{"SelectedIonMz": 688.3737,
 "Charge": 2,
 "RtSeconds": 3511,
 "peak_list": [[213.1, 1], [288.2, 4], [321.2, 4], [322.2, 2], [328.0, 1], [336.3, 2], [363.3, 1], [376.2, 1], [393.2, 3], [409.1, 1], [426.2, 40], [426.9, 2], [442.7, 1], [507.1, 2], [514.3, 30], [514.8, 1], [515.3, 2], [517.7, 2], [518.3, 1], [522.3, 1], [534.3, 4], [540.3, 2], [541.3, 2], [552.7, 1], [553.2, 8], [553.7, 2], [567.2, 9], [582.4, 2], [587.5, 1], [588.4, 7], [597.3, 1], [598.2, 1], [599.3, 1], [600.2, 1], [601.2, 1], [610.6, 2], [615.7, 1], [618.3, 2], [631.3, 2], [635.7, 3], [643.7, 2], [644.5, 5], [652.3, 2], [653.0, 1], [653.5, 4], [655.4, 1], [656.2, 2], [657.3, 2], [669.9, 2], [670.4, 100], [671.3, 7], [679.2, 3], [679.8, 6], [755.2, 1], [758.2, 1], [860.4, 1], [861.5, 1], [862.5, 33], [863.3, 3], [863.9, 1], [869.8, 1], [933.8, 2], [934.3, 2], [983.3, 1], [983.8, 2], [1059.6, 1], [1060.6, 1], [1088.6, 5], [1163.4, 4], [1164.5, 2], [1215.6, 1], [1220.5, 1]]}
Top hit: (tmtpro)-ALEEDPELR
Estimated confidence: highly likely, 85%
Calculated monoisotopic mass: 1374.7315 Da; Share of listed intensity explained: 21%; Bond coverage: 2 of 8; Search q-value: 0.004; Protein: Trehalase (KY5_1747, A0A291Q5K1); Position in protein: 416-424; Precursor neutral mass: 1374.733 Da; Order taken from the database: A1-D5, P6-E7, L8-R9
Interpreted peaks:
288.2: y2
514.3: y4
862.5: b5
1088.6: b7
863.3: b5+i

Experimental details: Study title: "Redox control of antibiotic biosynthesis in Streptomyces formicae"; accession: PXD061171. The sample material stems from Streptomyces formicae. Experimental condition: material: whole-cell biomass; medium: SFM agar; time: 5 days growth. Enzymatic digestion was performed using trypsin. Run on Orbitrap Eclipse, fragmented with CID. Fragment masses are of low resolution, good to about 0.5 m/z.